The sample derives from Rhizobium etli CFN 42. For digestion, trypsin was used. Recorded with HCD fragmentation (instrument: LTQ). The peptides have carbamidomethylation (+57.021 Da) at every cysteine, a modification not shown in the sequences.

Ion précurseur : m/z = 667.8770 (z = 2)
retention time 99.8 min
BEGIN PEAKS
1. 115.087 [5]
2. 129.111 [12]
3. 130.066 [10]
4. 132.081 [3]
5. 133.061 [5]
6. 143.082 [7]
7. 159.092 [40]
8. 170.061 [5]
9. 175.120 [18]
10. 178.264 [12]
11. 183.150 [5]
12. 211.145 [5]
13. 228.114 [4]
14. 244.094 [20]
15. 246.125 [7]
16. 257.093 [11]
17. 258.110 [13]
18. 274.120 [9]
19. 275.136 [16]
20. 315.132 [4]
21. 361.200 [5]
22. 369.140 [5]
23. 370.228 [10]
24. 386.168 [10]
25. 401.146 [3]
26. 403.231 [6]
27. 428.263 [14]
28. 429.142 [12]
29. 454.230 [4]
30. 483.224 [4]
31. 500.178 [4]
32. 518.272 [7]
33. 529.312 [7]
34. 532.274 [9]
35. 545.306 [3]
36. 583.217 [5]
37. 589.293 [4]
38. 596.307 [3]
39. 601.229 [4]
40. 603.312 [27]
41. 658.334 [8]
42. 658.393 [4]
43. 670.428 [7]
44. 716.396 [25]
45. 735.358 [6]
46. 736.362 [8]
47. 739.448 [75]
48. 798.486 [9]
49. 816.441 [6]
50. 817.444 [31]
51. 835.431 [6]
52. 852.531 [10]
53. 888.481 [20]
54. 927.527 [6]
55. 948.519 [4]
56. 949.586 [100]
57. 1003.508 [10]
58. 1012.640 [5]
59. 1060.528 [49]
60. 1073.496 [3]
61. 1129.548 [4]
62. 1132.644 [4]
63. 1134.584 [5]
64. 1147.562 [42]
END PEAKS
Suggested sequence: AADQPLPLTPGVR (99%)
PTMs: none
Chemical formula: C59H99N17O18
Calculated mass: 1333.7354 Da
Error: +3.0 ppm
Bond coverage: 8 of 12
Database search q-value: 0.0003
Protein match: Amino acid ABC transporter, substrate-binding protein (RHE_CH02269, Q2K7Y7)
Species: Rhizobium etli
Measured neutral mass: 1333.739 Da
Marked peaks: 175.120 y1+, 428.263 y4+, 529.312 y5+, 739.448 y7+, 370.228 y7++, 852.531 y8+, 949.586 y9+, 143.082 b2+, 258.110 b3+, 386.168 b4+, 483.224 b5+, 596.307 b6+, 369.140 b4-NH3+, 115.087 a2+, 315.132 int. ADQ, 454.230 int. DQPL